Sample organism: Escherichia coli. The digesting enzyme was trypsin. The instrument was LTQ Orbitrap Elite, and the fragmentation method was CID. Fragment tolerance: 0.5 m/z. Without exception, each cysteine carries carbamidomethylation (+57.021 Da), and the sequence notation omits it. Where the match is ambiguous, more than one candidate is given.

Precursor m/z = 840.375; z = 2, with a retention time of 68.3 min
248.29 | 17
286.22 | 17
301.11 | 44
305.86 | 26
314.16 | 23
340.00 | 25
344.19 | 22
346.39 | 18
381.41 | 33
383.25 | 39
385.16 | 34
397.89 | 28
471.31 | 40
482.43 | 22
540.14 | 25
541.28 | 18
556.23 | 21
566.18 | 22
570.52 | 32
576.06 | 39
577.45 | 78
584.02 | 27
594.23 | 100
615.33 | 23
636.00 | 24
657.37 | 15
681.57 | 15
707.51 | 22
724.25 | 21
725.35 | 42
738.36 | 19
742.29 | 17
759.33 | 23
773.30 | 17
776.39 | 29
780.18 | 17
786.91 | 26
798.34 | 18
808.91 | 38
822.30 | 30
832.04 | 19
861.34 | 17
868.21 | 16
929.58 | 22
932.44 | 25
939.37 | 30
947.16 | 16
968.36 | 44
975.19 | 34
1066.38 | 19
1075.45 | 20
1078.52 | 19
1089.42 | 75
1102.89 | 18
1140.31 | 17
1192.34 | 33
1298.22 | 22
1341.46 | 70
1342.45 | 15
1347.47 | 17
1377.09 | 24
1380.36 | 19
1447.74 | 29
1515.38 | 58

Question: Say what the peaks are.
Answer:
577.45 → y5
1078.52 → y10
301.11 → b2
773.30 → b6
975.19 → b8
1347.47 → b11
584.02 → b4-H2O
1075.45 → a9

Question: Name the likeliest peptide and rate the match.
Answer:
  HYDWNGAMQPM[+15.9949]VSK [90%]
  HYDWNGAM[+15.9949]QPMVSK [5%]

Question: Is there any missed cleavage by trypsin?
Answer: No.